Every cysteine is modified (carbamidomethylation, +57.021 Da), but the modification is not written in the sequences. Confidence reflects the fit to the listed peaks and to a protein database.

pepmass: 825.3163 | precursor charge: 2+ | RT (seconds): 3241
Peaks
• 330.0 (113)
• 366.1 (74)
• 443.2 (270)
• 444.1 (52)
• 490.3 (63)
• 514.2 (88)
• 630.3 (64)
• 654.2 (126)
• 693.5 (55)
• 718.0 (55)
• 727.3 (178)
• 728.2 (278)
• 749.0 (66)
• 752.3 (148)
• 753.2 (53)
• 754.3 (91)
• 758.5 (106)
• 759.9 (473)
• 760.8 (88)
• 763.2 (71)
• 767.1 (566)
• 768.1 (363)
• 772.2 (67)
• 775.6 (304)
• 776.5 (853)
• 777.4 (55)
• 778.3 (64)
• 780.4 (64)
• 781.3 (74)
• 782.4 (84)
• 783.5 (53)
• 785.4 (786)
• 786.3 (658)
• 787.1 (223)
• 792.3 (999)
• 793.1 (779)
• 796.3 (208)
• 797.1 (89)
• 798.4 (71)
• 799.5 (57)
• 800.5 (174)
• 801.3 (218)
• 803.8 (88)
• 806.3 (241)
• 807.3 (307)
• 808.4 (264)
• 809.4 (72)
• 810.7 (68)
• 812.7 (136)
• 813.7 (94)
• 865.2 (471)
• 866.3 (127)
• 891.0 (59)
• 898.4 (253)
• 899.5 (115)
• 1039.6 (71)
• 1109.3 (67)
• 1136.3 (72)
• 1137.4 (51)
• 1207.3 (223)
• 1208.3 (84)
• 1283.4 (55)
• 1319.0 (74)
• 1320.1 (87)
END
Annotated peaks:
y6: 443.2
y7 +A: 514.2
y10 +PSS: 785.4
y11 +L: 898.4
b5: 752.3
b6 +L: 865.2
b9 +PSS: 1136.3
b10 +A: 1207.3
b5-H3PO4: 654.2
b10-H3PO4: 1109.3
b6-H3PO4 or b15++: 767.1
precursor-H3PO4++: 776.5
y6 M+1: 444.1
b5 M+1: 753.2
b6 M+1: 866.3
y11 M+1: 899.5
b9 M+1: 1137.4
b10 M+1: 1208.3
Likeliest peptide: S(ph)CKS(ph)ELPSSAPGGGGV
Posterior probability: 85%
Not ruled out: none found
Modified residues: phosphorylation on S1 and phosphorylation on S4
Chemical formula: C60H102N18O30P2S
Calculated monoisotopic mass: 1648.6205 Da
Precursor error: -1.5 ppm
Intensity explained: 36%
Bonds covered: 4 of 15
Protein match: FXYD domain-containing ion transport regulator 7 (Fxyd7, P59648)
Taxon: Mus musculus
Observed mass: 1648.618 Da

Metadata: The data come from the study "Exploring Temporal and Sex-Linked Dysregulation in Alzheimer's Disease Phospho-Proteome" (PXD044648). The sample was taken from Mus musculus. Global hippocampal phosphoproteome profiling of the 5XFAD familial Alzheimer's disease mouse model versus wild-type mice across three ages (three, six and nine months) with equal numbers of males and females. These runs belong to the nine-month time point. Recorded for this sample: material: hippocampus; time: 9 months of age; extract: TiO2-enriched phosphopeptides. The peptides result from digestion with trypsin. For these measurements the instrument was LTQ Orbitrap Elite and fragmentation was done by CID. The fragment scans are low resolution (about ±0.5 m/z).